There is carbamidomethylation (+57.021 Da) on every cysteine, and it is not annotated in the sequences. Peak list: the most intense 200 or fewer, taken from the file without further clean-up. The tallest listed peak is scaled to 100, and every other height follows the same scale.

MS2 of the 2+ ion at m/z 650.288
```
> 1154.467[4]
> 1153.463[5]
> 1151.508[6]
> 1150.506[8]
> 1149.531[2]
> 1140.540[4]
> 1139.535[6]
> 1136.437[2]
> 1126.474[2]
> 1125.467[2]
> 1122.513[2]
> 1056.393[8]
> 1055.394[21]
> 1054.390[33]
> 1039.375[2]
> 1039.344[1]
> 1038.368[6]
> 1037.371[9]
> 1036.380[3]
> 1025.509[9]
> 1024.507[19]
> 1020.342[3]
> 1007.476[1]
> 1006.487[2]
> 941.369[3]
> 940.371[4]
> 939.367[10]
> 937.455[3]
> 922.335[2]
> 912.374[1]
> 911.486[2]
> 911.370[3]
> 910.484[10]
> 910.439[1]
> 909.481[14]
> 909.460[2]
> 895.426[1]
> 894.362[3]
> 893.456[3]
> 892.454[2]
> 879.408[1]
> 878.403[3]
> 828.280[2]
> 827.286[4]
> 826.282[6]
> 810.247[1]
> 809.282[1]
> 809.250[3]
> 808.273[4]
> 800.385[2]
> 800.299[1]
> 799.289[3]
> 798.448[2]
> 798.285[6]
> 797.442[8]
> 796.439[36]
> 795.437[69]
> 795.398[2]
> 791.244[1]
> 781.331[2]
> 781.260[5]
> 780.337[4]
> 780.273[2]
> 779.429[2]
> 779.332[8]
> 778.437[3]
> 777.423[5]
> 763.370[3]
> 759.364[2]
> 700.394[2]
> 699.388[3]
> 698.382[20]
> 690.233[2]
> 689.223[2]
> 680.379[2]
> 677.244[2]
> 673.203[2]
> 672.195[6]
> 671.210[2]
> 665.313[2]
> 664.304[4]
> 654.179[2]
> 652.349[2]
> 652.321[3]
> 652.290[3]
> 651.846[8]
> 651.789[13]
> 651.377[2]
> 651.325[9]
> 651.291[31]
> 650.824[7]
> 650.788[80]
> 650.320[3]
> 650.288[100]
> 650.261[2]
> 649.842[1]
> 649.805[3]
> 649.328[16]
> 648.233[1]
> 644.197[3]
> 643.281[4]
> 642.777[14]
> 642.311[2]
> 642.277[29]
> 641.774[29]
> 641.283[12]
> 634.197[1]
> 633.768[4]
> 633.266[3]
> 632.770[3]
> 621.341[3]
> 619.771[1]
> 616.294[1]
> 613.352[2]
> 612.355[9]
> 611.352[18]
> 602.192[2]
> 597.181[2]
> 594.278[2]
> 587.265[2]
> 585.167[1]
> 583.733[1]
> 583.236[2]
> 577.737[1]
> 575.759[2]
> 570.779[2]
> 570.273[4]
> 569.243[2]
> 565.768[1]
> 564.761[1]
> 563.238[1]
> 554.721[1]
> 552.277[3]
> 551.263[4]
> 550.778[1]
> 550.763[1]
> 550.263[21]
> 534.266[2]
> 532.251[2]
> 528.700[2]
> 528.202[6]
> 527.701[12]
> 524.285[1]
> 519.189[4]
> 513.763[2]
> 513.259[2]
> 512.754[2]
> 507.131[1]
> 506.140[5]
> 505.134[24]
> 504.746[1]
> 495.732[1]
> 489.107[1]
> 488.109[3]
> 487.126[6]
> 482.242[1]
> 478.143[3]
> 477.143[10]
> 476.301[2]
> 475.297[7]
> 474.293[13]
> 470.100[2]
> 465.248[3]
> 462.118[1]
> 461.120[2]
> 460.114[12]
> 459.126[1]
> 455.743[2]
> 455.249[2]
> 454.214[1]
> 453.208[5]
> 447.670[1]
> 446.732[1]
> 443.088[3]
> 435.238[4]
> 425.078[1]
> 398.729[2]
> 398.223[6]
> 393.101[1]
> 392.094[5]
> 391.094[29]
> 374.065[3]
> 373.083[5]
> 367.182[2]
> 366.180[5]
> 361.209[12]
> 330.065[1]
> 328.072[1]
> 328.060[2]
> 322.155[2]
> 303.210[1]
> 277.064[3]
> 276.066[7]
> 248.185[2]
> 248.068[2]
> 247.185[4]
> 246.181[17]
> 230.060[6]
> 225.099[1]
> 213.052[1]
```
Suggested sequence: CDDNPSHLN(+0.98)VK
Match confidence: very high
Runners-up: -
PTMs: deamidation on N9
Calculated monoisotopic mass: 1298.5561 Da
Explained intensity: 81%
Bonds covered: 10 of 10
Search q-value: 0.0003
Precursor neutral mass: 1298.561 Da
Residues the ladder does not order: none
Interpreted peaks:
mz,ion
246.18,y2
361.21,y3
474.29,y4
611.35,y5
698.38,y6
795.44,y7
398.22,y7(2+)
909.48,y8
455.25,y8(2+)
1024.51,y9
512.75,y9(2+)
1139.54,y10
570.27,y10(2+)
276.07,b2
391.09,b3
505.13,b4
602.19,b5
689.22,b6
826.28,b7
939.37,b8
1054.39,b9
527.70,b9(2+)
1153.46,b10
680.38,y6-H2O
777.42,y7-H2O
892.45,y8-NH3
446.73,y8-NH3(2+)
1006.49,y9-H2O
1007.48,y9-NH3
1122.51,y10-NH3
373.08,b3-H2O
487.13,b4-H2O
488.11,b4-NH3
585.17,b5-NH3
671.21,b6-H2O
672.20,b6-NH3
808.27,b7-H2O
809.25,b7-NH3
922.34,b8-NH3
1036.38,b9-H2O
1037.37,b9-NH3
519.19,b9-NH3(2+)
1136.44,b10-NH3
248.07,a2
477.14,a4
798.29,a7
911.37,a8
1125.47,a10
641.28,precursor-H2O(2+)
641.77,precursor-NH3(2+)
650.29,precursor(2+)
225.10,int(SH)
366.18,int(HLN(+0.98))
435.24,int(PSHL)
453.21,int(SHLN(+0.98))
465.25,int(HLN(+0.98)V)
550.26,int(PSHLN(+0.98))
649.33,int(PSHLN(+0.98)V)
247.19,y2 13C
367.18,int(HLN(+0.98)) 13C
392.09,b3 13C
393.10,b3 13C2
454.21,int(SHLN(+0.98)) 13C
475.30,y4 13C
476.30,y4 13C2
478.14,a4 13C
489.11,b4-NH3 13C
506.14,b4 13C
513.26,y9(2+) 13C
513.76,y9(2+) 13C2
528.20,b9(2+) 13C
528.70,b9(2+) 13C2
551.26,int(PSHLN(+0.98)) 13C
570.78,y10(2+) 13C
612.36,y5 13C
642.28,precursor-NH3(2+) 13C
642.78,precursor-NH3(2+) 13C2
643.28,precursor-NH3(2+) 13C3
650.79,precursor(2+) 13C
651.29,precursor(2+) 13C2
651.79,precursor(2+) 13C3
673.20,b6-NH3 13C
699.39,y6 13C
700.39,y6 13C2
796.44,y7 13C
797.44,y7 13C2
798.45,y7 13C3
799.29,a7 13C
800.30,a7 13C2
809.28,b7-H2O 13C
810.25,b7-NH3 13C
827.29,b7 13C
910.48,y8 13C
911.49,y8 13C2
912.37,a8 13C
940.37,b8 13C
941.37,b8 13C2
1025.51,y9 13C
1038.37,b9-NH3 13C
1039.38,b9-NH3 13C2
1055.39,b9 13C
1056.39,b9 13C2
1126.47,a10 13C
1140.54,y10 13C
1154.47,b10 13C

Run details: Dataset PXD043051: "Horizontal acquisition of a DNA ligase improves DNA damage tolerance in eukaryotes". Taxonomy: Adineta vaga. Recorded for this sample: material: whole animal soluble protein extract. Cleaved with trypsin. MS used: timsTOF Pro.